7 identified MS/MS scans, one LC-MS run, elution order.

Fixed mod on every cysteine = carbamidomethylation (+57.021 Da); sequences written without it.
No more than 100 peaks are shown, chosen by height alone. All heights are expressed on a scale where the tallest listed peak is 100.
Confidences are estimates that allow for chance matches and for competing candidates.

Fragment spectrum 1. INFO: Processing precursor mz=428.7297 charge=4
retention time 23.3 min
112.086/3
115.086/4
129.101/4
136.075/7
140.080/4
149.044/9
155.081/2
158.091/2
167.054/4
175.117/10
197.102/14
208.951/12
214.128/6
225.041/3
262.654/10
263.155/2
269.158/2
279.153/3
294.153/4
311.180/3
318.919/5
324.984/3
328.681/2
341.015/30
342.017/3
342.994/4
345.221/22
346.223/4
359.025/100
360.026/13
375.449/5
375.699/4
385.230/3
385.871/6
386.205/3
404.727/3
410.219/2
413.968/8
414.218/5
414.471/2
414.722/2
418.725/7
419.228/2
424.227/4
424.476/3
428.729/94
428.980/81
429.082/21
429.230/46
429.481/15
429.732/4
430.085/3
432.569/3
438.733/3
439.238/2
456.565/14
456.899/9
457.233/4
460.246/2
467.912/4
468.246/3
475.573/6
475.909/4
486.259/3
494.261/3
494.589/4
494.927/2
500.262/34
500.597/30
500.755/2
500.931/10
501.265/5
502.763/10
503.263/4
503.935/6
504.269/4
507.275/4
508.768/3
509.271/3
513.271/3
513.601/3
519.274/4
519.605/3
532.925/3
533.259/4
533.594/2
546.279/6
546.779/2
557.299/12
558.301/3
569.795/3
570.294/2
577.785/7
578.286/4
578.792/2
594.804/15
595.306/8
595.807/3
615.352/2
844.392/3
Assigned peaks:
y1 175.117
y3 345.221
y4 460.246
y5 557.299
y5²⁺ 279.153
y7²⁺ 438.733
y8²⁺ 502.763
y9²⁺ 546.279
y10²⁺ 594.804
y12³⁺ 467.912
y13⁴⁺ 375.449
y14⁴⁺ 414.471
b2 214.128
b3 311.180
b5²⁺ 262.654
b8²⁺ 418.725
b10³⁺ 385.871
b12³⁺ 456.565
b13³⁺ 475.573
b14³⁺ 513.271
y1-NH3 158.091
b2-NH3 197.102
b3-NH3 294.153
b5-NH3 507.275
b10-NH3²⁺ 569.795
p-H2O⁴⁺ 424.227
p-NH3⁴⁺ 424.476
p⁴⁺ 428.729
PG internal 155.081
Imm-R-NH3 112.086
Imm-Y 136.075
b5²⁺ 13C 263.155
y3 13C 346.223
y13⁴⁺ 13C 375.699
b10³⁺ 13C 386.205
y14⁴⁺ 13C 414.722
b8²⁺ 13C 419.228
p⁴⁺ 13C 428.980
p⁴⁺ 13C2 429.230
p⁴⁺ 13C3 429.481
y7²⁺ 13C 439.238
b12³⁺ 13C 456.899
b12³⁺ 13C2 457.233
y12³⁺ 13C 468.246
b13³⁺ 13C 475.909
y8²⁺ 13C 503.263
b14³⁺ 13C 513.601
y9²⁺ 13C 546.779
y5 13C 558.301
b10-NH3²⁺ 13C 570.294
y10²⁺ 13C 595.306
y10²⁺ 13C2 595.807
Rank 1: GRPGRPSQYRPDGLR
Confidence: almost certain, 99%
Precursor mass error: -7.5 ppm | Intensity explained: 56% | Bond coverage: 12 of 14 | From protein: Ligand-dependent corepressor (LCOR, Q96JN0) | Precursor neutral mass: 1710.890 Da

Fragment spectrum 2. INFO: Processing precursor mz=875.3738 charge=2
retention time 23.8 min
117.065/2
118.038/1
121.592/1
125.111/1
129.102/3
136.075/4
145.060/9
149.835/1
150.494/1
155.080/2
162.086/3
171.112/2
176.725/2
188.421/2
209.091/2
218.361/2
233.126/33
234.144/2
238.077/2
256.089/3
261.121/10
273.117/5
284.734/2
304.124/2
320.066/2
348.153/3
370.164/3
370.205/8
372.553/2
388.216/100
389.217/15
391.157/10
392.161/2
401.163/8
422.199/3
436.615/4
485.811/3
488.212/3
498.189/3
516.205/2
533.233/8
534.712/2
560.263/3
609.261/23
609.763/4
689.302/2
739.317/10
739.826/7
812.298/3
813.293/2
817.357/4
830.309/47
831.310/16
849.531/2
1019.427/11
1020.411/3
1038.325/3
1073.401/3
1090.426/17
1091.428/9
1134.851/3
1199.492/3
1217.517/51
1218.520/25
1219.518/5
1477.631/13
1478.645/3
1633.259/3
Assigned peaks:
y2 234.144
y4 388.216
y6 560.263
y7 689.302
y8 817.357
y10 1019.427
y12 1217.517
y12²⁺ 609.261
y14 1477.631
y14²⁺ 739.317
b2 145.060
b3 273.117
b4 370.164
b5 533.233
y1-H2O 129.102
y4-H2O 370.205
y12-H2O 1199.492
b3-NH3 256.089
b5-NH3 516.205
a2 117.065
PG internal 155.080
PY-CO internal 233.126
PY internal 261.121
PTSD internal 401.163
Imm-Y 136.075
y4 13C 389.217
y12²⁺ 13C 609.763
y12 13C 1218.520
y12 13C2 1219.518
y14 13C 1478.645
Rank 1: SGQPYPTSDQEGDPGSK
Confidence: almost certain, 99%
Precursor mass error: -9.1 ppm | Intensity explained: 68% | Bond coverage: 10 of 16 | From protein: Ligand-dependent corepressor (LCOR, Q96JN0) | Precursor neutral mass: 1748.733 Da

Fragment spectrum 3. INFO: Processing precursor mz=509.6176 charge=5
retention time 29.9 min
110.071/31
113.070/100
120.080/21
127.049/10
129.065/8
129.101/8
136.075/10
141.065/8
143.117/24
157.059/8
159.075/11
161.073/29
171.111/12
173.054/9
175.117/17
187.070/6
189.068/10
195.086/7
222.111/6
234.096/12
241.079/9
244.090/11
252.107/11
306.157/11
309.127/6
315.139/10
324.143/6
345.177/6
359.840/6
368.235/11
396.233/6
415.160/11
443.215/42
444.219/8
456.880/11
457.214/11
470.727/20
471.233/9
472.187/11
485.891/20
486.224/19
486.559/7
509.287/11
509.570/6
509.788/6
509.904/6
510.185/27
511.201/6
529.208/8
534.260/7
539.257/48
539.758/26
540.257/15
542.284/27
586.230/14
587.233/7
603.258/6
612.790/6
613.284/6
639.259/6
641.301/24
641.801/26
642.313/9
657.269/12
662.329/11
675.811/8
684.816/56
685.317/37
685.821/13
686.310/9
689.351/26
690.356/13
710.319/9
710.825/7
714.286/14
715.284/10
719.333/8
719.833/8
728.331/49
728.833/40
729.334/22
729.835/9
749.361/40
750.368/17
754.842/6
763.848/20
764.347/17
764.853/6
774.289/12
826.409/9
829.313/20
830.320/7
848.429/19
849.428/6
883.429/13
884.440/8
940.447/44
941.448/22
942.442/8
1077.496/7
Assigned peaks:
y1 175.117
y2 306.157
y3 443.215
y3²⁺ 222.111
y4 542.284
y5 689.351
y5²⁺ 345.177
y6 826.409
y7 883.429
y8 940.447
y8²⁺ 470.727
y9 1077.496
y9²⁺ 539.257
y9³⁺ 359.840
y10²⁺ 612.790
y11²⁺ 641.301
y12²⁺ 684.816
y12³⁺ 456.880
y13²⁺ 728.331
y13³⁺ 485.891
y14²⁺ 763.848
b2 189.068
b9 774.289
y12-H2O²⁺ 675.811
y13-H2O²⁺ 719.333
y14-H2O²⁺ 754.842
a2 161.073
GA internal 129.065
AS-H2O internal 141.065
AS internal 159.075
GD internal 173.054
DA internal 187.070
GH internal 195.086
AGD internal 244.090
GGH internal 252.107
GGHG internal 309.127
Imm-H 110.071
Imm-F 120.080
Imm-Y 136.075
y3 13C 444.219
y12³⁺ 13C 457.214
y8²⁺ 13C 471.233
y13³⁺ 13C 486.224
y13³⁺ 13C2 486.559
y9²⁺ 13C 539.758
y9²⁺ 13C2 540.257
y11²⁺ 13C 641.801
y12²⁺ 13C 685.317
y12²⁺ 13C2 685.821
y5 13C 690.356
y13-H2O²⁺ 13C 719.833
y13²⁺ 13C 728.833
y13²⁺ 13C2 729.334
y13²⁺ 13C3 729.835
y14²⁺ 13C 764.347
y14²⁺ 13C2 764.853
y7 13C 884.440
y8 13C 941.448
Rank 1: GMGGHGYGGAGDASSGFHGGHFVHMR selected as M+1
Confidence: highly likely, 90%
Intensity explained: 64% | Bond coverage: 16 of 25 | Precursor neutral mass: 2543.052 Da (M+1 peak)

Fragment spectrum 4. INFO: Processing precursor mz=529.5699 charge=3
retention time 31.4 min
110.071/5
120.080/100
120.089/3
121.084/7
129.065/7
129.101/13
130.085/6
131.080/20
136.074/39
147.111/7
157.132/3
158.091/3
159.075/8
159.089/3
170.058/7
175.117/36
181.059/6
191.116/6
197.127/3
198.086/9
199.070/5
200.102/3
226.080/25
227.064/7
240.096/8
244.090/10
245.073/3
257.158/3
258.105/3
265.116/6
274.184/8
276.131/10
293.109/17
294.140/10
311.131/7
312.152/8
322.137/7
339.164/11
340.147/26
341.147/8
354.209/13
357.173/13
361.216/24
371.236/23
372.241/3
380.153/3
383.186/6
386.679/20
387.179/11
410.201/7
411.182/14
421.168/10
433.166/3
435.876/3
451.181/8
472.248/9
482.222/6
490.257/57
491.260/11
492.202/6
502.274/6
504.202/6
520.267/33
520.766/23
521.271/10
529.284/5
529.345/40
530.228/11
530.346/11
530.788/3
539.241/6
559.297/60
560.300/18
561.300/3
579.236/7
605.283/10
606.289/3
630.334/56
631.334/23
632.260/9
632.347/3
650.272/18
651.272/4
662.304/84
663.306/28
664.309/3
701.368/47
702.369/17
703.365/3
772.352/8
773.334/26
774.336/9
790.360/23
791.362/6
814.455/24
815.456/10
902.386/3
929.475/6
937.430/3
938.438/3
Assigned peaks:
y1 175.117
y2 274.184
y3 361.216
y4 490.257
y5 605.283
y6 662.304
y7 790.360
y8 937.430
b2 159.075
b3 322.137
b4 451.181
b5 579.236
b6 650.272
y1-NH3 158.091
y2-NH3 257.158
y4-H2O 472.248
y7-H2O 772.352
y7-NH3 773.334
y7-H2O²⁺ 386.679
b4-H2O 433.166
b6-H2O 632.260
a2 131.080
a3 294.140
QA internal 200.102
DE-H2O internal 227.064
EQ-H2O internal 240.096
DE internal 245.073
EQ internal 258.105
YE-CO internal 265.116
FQ internal 276.131
YE internal 293.109
YEQ internal 421.168
AYEQ internal 492.202
Imm-F 120.080
Imm-Y 136.074
Imm-F 13C 121.084
y7-H2O²⁺ 13C 387.179
y4 13C 491.260
y5 13C 606.289
b6 13C 651.272
y6 13C 663.306
y6 13C2 664.309
y7-NH3 13C 774.336
y7 13C 791.362
y8 13C 938.438
Rank 1: SAYEQAFQGDESVR
Confidence: almost certain, 99%
Precursor mass error: -8.2 ppm | Intensity explained: 50% | Bond coverage: 12 of 13 | From protein: Prolow-density lipoprotein receptor-related protein 1 (LRP1, Q07954) | Precursor neutral mass: 1585.688 Da

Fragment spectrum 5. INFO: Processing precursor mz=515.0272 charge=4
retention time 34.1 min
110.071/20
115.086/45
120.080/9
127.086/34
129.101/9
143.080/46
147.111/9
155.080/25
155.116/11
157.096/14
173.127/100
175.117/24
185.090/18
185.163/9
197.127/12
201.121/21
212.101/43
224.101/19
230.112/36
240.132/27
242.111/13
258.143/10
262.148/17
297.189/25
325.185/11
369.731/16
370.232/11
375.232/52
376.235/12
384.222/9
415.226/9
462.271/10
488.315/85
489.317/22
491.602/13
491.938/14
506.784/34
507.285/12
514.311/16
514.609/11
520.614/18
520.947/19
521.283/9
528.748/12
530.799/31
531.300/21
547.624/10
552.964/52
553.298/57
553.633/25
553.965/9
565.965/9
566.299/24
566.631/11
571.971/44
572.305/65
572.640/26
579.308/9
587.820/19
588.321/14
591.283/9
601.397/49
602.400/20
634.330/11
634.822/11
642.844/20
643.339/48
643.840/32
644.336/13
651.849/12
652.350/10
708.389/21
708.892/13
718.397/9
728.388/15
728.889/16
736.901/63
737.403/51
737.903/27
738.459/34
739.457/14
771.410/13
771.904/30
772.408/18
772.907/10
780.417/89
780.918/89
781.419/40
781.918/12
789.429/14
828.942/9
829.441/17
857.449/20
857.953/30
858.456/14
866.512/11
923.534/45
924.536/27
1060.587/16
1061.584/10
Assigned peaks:
y1 175.117
y2 262.148
y3 375.232
y4 488.315
y5 601.397
y6 738.459
y6²⁺ 369.731
y7 866.512
y8 923.534
y8²⁺ 462.271
y9 1060.587
y9²⁺ 530.799
y10²⁺ 587.820
y11²⁺ 651.849
y12²⁺ 708.389
y13²⁺ 736.901
y13³⁺ 491.602
y14²⁺ 780.417
y14³⁺ 520.614
y15²⁺ 828.942
y15³⁺ 552.964
y16²⁺ 857.449
y16³⁺ 571.971
b2 143.080
b3 230.112
y10-NH3²⁺ 579.308
y11-H2O²⁺ 642.844
y11-NH3²⁺ 643.339
y13-NH3²⁺ 728.388
y14-H2O²⁺ 771.410
y14-NH3²⁺ 771.904
b3-H2O 212.101
b4-H2O 325.185
a2 115.086
GP-CO internal 127.086
GP internal 155.080
PS-CO internal 157.096
SL-CO internal 173.127
PS internal 185.090
SL internal 201.121
GPS-H2O internal 224.101
SLG-H2O internal 240.132
GPS internal 242.111
SLG internal 258.143
Imm-H 110.071
y6²⁺ 13C 370.232
y3 13C 376.235
y4 13C 489.317
y13³⁺ 13C 491.938
y14³⁺ 13C 520.947
y14³⁺ 13C2 521.283
y9²⁺ 13C 531.300
y15³⁺ 13C 553.298
y15³⁺ 13C2 553.633
y15³⁺ 13C3 553.965
y16³⁺ 13C 572.305
y16³⁺ 13C2 572.640
y10²⁺ 13C 588.321
y5 13C 602.400
y11-NH3²⁺ 13C 643.840
y11-NH3²⁺ 13C2 644.336
y11²⁺ 13C 652.350
y12²⁺ 13C 708.892
y13-NH3²⁺ 13C 728.889
y13²⁺ 13C 737.403
y13²⁺ 13C2 737.903
y6 13C 739.457
y14-NH3²⁺ 13C 772.408
y14-NH3²⁺ 13C2 772.907
y14²⁺ 13C 780.918
y14²⁺ 13C2 781.419
y14²⁺ 13C3 781.918
y15²⁺ 13C 829.441
y16²⁺ 13C 857.953
y16²⁺ 13C2 858.456
y8 13C 924.536
y9 13C 1061.584
Rank 1: AASLGPSGLQNHGQHLILSR selected as M+1
Confidence: highly likely, 90%
Intensity explained: 88% | Bond coverage: 18 of 19 | From protein: Ligand-dependent corepressor (LCOR, Q96JN0) | Precursor neutral mass: 2056.080 Da (M+1 peak)

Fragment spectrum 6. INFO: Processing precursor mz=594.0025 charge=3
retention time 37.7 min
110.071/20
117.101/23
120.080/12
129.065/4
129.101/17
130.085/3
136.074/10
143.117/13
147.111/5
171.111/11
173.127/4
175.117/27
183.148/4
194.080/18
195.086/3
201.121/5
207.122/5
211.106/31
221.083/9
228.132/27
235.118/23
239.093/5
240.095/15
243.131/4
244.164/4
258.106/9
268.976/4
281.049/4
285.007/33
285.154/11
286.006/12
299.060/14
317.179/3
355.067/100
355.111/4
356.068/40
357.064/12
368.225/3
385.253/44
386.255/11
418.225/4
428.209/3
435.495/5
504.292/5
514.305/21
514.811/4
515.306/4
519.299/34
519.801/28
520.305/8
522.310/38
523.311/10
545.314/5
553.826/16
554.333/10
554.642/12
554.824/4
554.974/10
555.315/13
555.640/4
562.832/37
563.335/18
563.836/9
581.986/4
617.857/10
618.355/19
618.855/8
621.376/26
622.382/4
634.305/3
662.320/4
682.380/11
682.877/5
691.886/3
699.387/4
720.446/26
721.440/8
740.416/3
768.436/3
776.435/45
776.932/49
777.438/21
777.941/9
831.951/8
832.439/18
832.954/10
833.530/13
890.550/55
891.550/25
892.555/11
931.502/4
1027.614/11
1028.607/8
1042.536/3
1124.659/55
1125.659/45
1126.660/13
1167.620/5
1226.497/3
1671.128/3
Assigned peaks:
y1 175.117
y3 385.253
y4 522.310
y5 621.376
y6 720.446
y7 833.530
y8 890.550
y9 1027.614
y9²⁺ 514.305
y10 1124.659
y10²⁺ 562.832
y14²⁺ 776.435
b2 228.132
b3 285.154
y3-NH3 368.225
y11-NH3²⁺ 618.355
y12-H2O²⁺ 682.380
y15-NH3²⁺ 831.951
b2-NH3 211.106
GL-CO internal 143.117
GL internal 171.111
HG internal 195.086
PH-CO internal 207.122
PH internal 235.118
EQ-H2O internal 240.095
LE internal 243.131
EQ internal 258.106
QGLE internal 428.209
PHGLV internal 504.292
Imm-H 110.071
y3 13C 386.255
y9²⁺ 13C 514.811
y4 13C 523.311
y10²⁺ 13C 563.335
y10²⁺ 13C2 563.836
y11-NH3²⁺ 13C 618.855
y5 13C 622.382
y12-H2O²⁺ 13C 682.877
y14²⁺ 13C 776.932
y14²⁺ 13C2 777.438
y14²⁺ 13C3 777.941
y8 13C 891.550
y8 13C2 892.555
y10 13C 1125.659
y10 13C2 1126.660
Rank 1: VQGLEQPHGLVVHPLR selected as M+1
Confidence: highly likely, 90%
Intensity explained: 59% | Bond coverage: 11 of 15 | From protein: Prolow-density lipoprotein receptor-related protein 1 (LRP1, Q07954) | Precursor neutral mass: 1778.986 Da (M+1 peak)

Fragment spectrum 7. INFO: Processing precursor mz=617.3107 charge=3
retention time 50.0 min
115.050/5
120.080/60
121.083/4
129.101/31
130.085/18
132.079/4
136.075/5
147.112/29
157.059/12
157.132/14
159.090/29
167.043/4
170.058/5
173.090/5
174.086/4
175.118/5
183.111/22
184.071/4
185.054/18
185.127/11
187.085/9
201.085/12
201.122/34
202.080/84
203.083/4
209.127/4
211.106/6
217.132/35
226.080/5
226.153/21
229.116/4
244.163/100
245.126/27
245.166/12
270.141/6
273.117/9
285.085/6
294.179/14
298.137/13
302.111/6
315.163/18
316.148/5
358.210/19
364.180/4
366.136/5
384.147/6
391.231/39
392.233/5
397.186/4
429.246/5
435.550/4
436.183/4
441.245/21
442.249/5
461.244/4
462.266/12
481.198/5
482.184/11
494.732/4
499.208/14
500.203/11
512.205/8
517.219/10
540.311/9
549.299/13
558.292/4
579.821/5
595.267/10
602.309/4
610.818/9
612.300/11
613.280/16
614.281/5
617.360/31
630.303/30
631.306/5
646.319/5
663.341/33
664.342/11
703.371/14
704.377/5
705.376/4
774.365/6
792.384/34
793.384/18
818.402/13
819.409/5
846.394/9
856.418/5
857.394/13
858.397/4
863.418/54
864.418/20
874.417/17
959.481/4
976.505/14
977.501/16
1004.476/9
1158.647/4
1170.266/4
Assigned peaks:
y1 147.112
y2 244.163
y3 391.231
y4 462.266
y5 549.299
y6 663.341
y7 792.384
y8 863.418
y9 976.505
y11²⁺ 610.818
b2 202.080
b3 315.163
b5 517.219
b6 630.303
b8 874.417
y1-H2O 129.101
y1-NH3 130.085
y2-H2O 226.153
y6-NH3 646.319
y7-H2O 774.365
y8-NH3 846.394
y9-NH3 959.481
b2-H2O 184.071
b2-NH3 185.054
b3-NH3 298.137
b5-H2O 499.208
b6-NH3 613.280
b8-H2O 856.418
b8-NH3 857.394
a2 174.086
a6 602.309
LA-CO internal 157.132
AE-CO internal 173.090
IS-H2O internal 183.111
LA internal 185.127
AE internal 201.085
IS internal 201.122
PF-CO internal 217.132
DL internal 229.116
PF internal 245.126
NSA internal 273.117
ISD internal 316.148
LPF internal 358.210
PFLA internal 429.246
Imm-F 120.080
Imm-F 13C 121.083
b2 13C 203.083
y2 13C 245.166
y3 13C 392.233
b6-NH3 13C 614.281
b6 13C 631.306
y6 13C 664.342
y7 13C 793.384
b8-NH3 13C 858.397
y8 13C 864.418
y9 13C 977.501
Rank 1: SNISDLPFLAENSAFPK
Confidence: almost certain, 99%
Precursor mass error: -8.4 ppm | Intensity explained: 75% | Bond coverage: 13 of 16 | From protein: Ligand-dependent corepressor (LCOR, Q96JN0) | Precursor neutral mass: 1848.910 Da

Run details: Derived from Homo sapiens. The spectra were recorded with HCD fragmentation.